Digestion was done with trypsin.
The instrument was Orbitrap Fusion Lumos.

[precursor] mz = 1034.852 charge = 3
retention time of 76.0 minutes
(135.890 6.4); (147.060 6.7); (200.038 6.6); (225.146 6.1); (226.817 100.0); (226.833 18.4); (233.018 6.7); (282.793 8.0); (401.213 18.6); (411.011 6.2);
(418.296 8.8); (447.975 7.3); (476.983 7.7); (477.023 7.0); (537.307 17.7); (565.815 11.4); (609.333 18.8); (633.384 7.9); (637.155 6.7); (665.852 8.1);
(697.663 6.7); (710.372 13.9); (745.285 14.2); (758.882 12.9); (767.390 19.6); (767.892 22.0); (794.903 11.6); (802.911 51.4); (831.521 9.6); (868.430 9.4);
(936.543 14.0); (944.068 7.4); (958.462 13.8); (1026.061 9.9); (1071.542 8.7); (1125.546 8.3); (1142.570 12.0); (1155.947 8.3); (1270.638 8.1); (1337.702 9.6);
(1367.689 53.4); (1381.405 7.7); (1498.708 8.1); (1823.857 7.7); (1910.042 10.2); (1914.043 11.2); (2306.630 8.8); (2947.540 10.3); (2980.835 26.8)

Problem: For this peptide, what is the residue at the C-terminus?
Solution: It is arginine (R).

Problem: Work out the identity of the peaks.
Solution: 1367.689 (y13), 802.911 (b13++), 767.892 (b12++ 13C), 767.390 (b12++), 609.333 (b9++), 401.213 (y3), 537.307 (b7++), 936.543 (b6), 710.372 (b11++), 958.462 (y9), 758.882 (b12-NH3++), 1142.570 (y11), 565.815 (b8++), 868.430 (b14++), 418.296 (b1), 1071.542 (y10), 1125.546 (y11-NH3), 665.852 (b10-H2O++), 1270.638 (y12)

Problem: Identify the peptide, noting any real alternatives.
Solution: [+304.2071]-LLGSFNHGSMANAMPQALGAQATEPER
Confidence: firm

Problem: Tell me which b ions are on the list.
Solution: b1, b6, b7, b8, b9, b11, b12, b13 and b14.